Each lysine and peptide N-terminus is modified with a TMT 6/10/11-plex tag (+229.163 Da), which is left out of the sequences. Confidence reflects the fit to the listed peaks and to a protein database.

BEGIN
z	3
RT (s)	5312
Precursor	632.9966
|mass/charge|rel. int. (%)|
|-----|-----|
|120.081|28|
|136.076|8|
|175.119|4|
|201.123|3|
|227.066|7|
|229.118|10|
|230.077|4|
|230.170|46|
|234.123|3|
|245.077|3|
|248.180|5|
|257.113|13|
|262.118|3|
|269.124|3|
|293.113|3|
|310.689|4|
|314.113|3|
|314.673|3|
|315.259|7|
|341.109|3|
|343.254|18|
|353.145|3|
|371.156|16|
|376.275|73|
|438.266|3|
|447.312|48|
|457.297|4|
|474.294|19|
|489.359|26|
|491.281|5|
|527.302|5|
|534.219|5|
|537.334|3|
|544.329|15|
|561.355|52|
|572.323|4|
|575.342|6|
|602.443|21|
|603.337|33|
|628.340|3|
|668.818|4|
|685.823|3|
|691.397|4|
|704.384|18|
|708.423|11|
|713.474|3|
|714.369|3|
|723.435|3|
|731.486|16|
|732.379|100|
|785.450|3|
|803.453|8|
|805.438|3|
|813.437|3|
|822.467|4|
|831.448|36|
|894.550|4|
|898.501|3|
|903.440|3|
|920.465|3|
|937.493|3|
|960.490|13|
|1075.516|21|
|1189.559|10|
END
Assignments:
376.275	y1
447.312	y2
561.355	y3
708.423	y4
822.467	y5
937.493	y6
343.254	b1
474.294	b2
603.337	b3
732.379	b4
831.448	b5
960.490	b6
1075.516	b7
1189.559	b8
544.329	y3-NH3
691.397	y4-NH3
805.438	y5-NH3
920.465	y6-NH3
714.369	b4-H2O
813.437	b5-H2O
315.259	a1
575.342	a3
704.384	a4
803.453	a5
201.123	internal EV-CO
227.066	internal ED-H2O
229.118	internal EV
230.077	internal DN
234.123	internal NF-CO
245.077	internal ED
262.118	internal NF
120.081	imm(F)
230.170	whole tag
Suggested sequence: IMEEVEDNFNAK, probability 99%
Molecular formula: C77[13C]8H135N17[15N]2O27S | Calculated monoisotopic mass: 1895.9705 Da | Precursor mass error: -1.3 ppm | Matched intensity: 77% | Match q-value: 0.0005 | Source protein: Large ribosomal subunit protein mL55 (mRpL55, Q9VE04) | Location: 87-98 | Protein's organism: Drosophila melanogaster | Precursor neutral mass: 1895.968 Da | Stretches of unproven order: none

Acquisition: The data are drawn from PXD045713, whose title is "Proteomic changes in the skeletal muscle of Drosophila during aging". The sample was obtained from Drosophila melanogaster. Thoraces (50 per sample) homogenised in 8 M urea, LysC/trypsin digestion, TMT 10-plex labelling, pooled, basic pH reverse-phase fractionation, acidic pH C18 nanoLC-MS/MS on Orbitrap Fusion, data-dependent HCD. The sample: run type: fraction series; strain: w1118; material: thorax (skeletal muscle), male; mixed conditions: age 1 week and 8 weeks; fraction: 8. Proteins were proteolysed with trypsin. The measurements used Orbitrap Fusion as the mass spectrometer and HCD for fragmentation.